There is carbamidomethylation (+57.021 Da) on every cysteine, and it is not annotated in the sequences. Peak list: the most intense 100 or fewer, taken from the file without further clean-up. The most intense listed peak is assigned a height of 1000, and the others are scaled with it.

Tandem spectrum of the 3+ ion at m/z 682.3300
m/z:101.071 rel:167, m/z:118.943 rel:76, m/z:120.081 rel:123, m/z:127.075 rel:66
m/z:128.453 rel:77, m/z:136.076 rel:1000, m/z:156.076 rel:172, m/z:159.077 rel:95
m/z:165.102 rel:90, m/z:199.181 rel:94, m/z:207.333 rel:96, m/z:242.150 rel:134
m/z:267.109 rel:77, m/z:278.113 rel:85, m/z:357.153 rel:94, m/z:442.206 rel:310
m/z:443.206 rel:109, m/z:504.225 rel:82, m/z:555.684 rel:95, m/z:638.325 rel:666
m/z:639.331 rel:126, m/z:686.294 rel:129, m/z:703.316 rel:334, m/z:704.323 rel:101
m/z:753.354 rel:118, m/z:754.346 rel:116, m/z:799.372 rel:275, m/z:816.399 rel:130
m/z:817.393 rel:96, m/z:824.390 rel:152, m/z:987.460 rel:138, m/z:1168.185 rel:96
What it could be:
1. NNQFQALLQYADPVSAQH via the M+1 peak: 45%
2. NNQFQALLQ(deam)YADPVSAQH: 40%
Protein: Polypyrimidine tract-binding protein 1 (PTBP1, P26599)
Residues: 219-236
Protein's organism: Homo sapiens
Marked peaks (best match): 156.076 [y1], 442.206 [y4], 638.325 [y6], 753.354 [y7], 824.390 [y8], 987.460 [y9], 357.153 [b3], 504.225 [b4], 703.316 [b6], 816.399 [b7], 267.109 [y2-NH3], 686.294 [b6-NH3], 799.372 [b7-NH3], 159.077 [int SA], 242.150 [int LQ], 101.071 [imm. Q], 120.081 [imm. F], 136.076 [imm. Y], 443.206 [y4 M+1], 639.331 [y6 M+1], 704.323 [b6 M+1]

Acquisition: Species of origin: Homo sapiens. Fragmentation used: HCD.